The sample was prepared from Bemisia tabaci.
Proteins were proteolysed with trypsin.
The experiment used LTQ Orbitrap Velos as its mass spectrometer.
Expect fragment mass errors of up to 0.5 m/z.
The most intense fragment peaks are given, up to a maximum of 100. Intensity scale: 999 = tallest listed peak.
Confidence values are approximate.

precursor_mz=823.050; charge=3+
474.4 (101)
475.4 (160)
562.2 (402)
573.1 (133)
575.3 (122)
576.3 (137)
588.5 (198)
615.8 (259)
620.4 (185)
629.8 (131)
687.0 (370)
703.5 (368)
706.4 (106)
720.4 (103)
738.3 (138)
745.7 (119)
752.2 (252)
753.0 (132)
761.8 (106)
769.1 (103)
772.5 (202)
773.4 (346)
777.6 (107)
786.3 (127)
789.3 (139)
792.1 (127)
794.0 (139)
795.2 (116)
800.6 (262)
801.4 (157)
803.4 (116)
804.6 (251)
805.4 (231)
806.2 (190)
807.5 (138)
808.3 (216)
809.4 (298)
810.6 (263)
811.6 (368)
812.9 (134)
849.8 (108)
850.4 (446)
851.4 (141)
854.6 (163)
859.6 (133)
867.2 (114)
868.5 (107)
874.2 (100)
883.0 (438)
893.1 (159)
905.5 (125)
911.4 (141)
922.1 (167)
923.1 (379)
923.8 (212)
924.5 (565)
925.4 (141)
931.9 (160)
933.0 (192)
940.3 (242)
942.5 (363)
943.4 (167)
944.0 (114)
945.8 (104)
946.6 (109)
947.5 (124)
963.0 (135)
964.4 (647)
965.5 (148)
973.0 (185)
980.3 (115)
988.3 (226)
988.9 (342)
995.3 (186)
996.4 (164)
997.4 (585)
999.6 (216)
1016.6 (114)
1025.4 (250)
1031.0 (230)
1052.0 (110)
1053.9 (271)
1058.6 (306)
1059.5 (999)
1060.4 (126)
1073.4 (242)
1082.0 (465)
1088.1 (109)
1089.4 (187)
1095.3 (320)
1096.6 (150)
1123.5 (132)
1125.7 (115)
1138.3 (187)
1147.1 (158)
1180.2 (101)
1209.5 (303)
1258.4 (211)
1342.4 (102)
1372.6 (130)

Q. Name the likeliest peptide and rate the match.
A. SSDALEFEHELNMNFDLGLSAK (very high)

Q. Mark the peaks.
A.
y7	703.5
y8	850.4
y9	964.4
y10	1095.3
y11	1209.5
y15++	859.6
y16++	933.0
y18++	1053.9
y19++	1089.4
y20++	1147.1
b11	1258.4
b11++	629.8
b12	1372.6
b12++	687.0
b13++	752.2
b14++	809.4
b15++	883.0
b16++	940.3
b18++	1025.4
b19++	1082.0
b20++	1125.7
y17++ or b17++	997.4
y8 isotope	851.4
y9 isotope	965.5

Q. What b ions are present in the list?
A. b11, b12, b13, b14, b15, b16, b18, b19 and b20.

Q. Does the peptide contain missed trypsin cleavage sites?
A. Zero missed sites.

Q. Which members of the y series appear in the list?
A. y7, y8, y9, y10, y11, y15, y16, y18, y19 and y20.